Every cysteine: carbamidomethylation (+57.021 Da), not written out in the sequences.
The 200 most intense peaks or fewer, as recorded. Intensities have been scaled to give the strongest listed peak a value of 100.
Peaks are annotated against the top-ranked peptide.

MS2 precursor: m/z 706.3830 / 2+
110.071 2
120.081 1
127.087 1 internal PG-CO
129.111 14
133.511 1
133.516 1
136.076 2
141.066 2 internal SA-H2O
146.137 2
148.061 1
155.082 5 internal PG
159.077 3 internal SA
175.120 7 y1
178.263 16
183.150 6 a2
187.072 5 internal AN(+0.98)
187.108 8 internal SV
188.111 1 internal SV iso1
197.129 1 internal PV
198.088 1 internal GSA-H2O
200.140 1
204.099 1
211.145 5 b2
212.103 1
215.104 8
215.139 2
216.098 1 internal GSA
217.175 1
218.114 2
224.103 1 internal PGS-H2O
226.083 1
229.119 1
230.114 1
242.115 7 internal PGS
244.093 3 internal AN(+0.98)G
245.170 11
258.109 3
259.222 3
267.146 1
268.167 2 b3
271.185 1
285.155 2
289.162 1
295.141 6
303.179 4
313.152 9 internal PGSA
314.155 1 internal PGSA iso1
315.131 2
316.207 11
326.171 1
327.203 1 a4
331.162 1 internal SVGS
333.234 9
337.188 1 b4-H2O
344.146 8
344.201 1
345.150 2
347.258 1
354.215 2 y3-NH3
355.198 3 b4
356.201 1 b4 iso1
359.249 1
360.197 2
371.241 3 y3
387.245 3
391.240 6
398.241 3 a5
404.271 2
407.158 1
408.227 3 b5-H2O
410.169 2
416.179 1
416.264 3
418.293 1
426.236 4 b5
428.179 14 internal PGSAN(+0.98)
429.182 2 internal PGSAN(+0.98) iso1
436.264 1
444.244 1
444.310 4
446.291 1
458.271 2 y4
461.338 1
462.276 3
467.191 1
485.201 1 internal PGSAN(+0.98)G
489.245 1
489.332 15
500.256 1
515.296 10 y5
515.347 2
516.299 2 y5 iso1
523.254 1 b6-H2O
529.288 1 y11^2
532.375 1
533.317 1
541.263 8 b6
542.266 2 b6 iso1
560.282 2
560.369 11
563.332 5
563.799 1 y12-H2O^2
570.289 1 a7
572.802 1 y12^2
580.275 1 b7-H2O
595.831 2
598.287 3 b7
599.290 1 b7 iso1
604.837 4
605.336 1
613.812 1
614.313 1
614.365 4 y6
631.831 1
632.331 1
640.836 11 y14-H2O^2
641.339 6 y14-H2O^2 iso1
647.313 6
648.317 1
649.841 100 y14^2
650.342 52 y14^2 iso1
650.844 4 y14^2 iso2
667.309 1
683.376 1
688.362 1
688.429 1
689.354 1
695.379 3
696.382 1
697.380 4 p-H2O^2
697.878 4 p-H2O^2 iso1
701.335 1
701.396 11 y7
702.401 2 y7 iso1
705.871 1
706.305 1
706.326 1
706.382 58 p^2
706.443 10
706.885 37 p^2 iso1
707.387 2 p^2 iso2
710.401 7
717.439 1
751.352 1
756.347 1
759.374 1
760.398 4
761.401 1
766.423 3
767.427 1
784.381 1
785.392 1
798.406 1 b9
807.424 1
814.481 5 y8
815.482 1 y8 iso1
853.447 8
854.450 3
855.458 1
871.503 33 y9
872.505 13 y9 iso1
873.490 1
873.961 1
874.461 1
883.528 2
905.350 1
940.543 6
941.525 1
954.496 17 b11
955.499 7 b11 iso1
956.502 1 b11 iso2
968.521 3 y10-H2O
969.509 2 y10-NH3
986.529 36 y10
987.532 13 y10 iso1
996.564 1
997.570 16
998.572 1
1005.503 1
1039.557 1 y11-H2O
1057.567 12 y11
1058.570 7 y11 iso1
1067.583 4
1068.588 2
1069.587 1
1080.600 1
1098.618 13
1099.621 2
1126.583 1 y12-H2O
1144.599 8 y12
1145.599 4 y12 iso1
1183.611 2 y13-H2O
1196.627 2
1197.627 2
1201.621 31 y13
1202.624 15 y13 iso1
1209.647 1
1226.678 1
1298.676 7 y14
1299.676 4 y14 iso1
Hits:
1. IPGSAN(+0.98)GLSVGSPVR [99%]
Chemical formula: C60H102N18O21
Monoisotopic mass: 1410.7467 Da
Share of listed intensity explained: 67%
Bond coverage: 13 of 14
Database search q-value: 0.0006
Protein match: ABC transporter protein (RHE_CH02347, Q2K7Q9)
Protein's organism: Rhizobium etli
Neutral mass: 1410.751 Da
Stretches of unproven order: P13-V14

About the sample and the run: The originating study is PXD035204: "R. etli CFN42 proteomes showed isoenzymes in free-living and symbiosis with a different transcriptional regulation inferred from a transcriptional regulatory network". Sample from Rhizobium etli CFN 42. The sample: strain: CFN42; material: bacteroids from root nodules; setting: symbiosis with Phaseolus vulgaris; time: 18 days post-inoculation. Proteins were digested with trypsin. Instrument: LTQ; fragmentation: HCD.